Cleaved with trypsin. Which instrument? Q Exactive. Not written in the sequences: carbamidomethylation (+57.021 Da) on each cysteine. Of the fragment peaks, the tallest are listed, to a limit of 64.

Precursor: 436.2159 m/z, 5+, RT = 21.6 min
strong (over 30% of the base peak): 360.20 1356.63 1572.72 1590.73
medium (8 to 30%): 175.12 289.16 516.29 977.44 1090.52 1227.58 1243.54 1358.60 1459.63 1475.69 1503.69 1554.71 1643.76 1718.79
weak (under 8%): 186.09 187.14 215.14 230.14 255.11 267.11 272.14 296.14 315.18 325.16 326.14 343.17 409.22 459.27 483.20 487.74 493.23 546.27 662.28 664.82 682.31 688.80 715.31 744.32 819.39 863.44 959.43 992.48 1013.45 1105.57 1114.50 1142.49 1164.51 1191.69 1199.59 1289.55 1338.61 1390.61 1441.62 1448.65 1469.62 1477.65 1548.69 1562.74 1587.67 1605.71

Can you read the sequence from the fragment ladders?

The precursor at m/z 436.2159 with charge 5+ has a neutral mass of 2176.043 Da.

y series (read from the C-terminus; start 19.018, water plus a proton):
y1 175.12: +156.10 = R
y2 289.16: +114.04 = N
y3 360.20: +71.04 = A
y4 459.27: +99.07 = V
y5 516.29: +57.02 = G
MH+ exceeds the last y ion by 1660.76, corresponding to unidentified residues

The b series is read from the N-terminus and starts from a proton (1.007):
b2 215.14: +214.13 = a gap that fits L/I + T (order open)
b4 409.22: +194.08 = a gap that fits G + H (order open)
b5 546.27: +137.05 = H
b? 977.44: +431.17 = unidentified residues
b? 1090.52: +113.08 = L/I
b? 1227.58: +137.06 = H
b? 1356.63: +129.05 = E
b? 1503.69: +147.06 = F
b? 1590.73: +87.04 = S
b? 1718.79: +128.06 = a gap that fits Q, or A + G (order open)

Joining the ladders at b 1590.73 and y 516.29: 71.04 = A

So far the sequence reads [gap 214.13][gap 194.08]H[gap 431.17]LHEFSAGVANR, with masses in place of the unread parts. Leu and Ile weigh the same, so both are written L.

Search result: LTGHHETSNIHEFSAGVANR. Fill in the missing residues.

The gap of 214.13 is LT, calculated 214.132.
The gap of 194.08 is GH, calculated 194.080.
The gap of 431.17 is ETSN, calculated 431.165.
Calculated mass 2176.041 Da; observed 2176.043 Da.

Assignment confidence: very high, 99%
Identified fragments:
| m/z | ion |
|---|---|
| 175.12 | y1 |
| 186.09 | internal-AN |
| 187.14 | a2 |
| 215.14 | b2 |
| 230.14 | y4^2+ |
| 267.11 | internal-HE |
| 272.14 | y2-NH3 |
| 289.16 | y2 |
| 296.14 | internal-TGH |
| 343.17 | y3-NH3 |
| 360.20 | y3 |
| 409.22 | b4 |
| 459.27 | y4 |
| 516.29 | y5 |
| 546.27 | b5 |
| 959.43 | b9-H2O |
| 977.44 | b9 |
| 1090.52 | b10 |
| 1199.59 | a11 |
| 1227.58 | b11 |
| 1338.61 | b12-H2O |
| 1356.63 | b12 |
| 1475.69 | a13 |
| 1503.69 | b13 |
| 1562.74 | a14 |
| 1572.72 | b14-H2O |
| 1590.73 | b14 |
| 1643.76 | b15-H2O |
| 1718.79 | b16 |